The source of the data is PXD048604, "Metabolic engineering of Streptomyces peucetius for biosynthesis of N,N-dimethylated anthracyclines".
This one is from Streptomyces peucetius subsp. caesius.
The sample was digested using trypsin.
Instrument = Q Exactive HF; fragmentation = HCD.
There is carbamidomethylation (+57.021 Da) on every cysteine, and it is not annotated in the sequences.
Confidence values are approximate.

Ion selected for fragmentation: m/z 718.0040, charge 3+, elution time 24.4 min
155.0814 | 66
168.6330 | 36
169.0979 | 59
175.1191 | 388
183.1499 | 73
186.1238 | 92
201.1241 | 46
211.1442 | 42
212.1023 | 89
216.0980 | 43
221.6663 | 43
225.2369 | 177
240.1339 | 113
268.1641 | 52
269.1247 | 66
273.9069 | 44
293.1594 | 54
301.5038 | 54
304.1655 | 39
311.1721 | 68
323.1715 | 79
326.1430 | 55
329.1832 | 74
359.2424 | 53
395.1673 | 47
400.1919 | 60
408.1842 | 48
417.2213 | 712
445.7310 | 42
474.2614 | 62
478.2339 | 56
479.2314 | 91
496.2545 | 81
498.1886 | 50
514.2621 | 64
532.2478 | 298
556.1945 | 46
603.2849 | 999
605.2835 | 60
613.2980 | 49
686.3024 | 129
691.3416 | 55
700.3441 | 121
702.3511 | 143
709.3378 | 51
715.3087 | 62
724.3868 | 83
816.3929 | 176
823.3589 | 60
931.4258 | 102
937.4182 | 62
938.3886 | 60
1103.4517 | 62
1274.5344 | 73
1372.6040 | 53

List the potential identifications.
EKANAPIGPGGGGDDNVADGNAR
Posterior probability: 90%

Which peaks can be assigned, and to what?
175.1191 y1; 417.2213 y4; 532.2478 y5; 603.2849 y6; 702.3511 y7; 816.3929 y8; 931.4258 y9; 1274.5344 y14; 686.3024 y15^2+; 329.1832 b3; 514.2621 b5; 724.3868 b7; 400.1919 y4-17; 240.1339 b2-18; 311.1721 b3-18; 496.2545 b5-18; 155.0814 internal-GP; 169.0979 internal-AP; 183.1499 internal-PI-28; 211.1442 internal-PI; 212.1023 internal-GPG; 268.1641 internal-PIG; 269.1247 internal-GPGG

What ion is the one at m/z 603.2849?
The peak at m/z 603.2849 is assigned to y6, which represents the last 6 residues (ADGNAR), charge 1+.

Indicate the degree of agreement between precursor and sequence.
-1.8 ppm, based on a calculated m/z of 718.0053.

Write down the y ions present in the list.
y1, y4, y5, y6, y7, y8, y9, y14 and y15.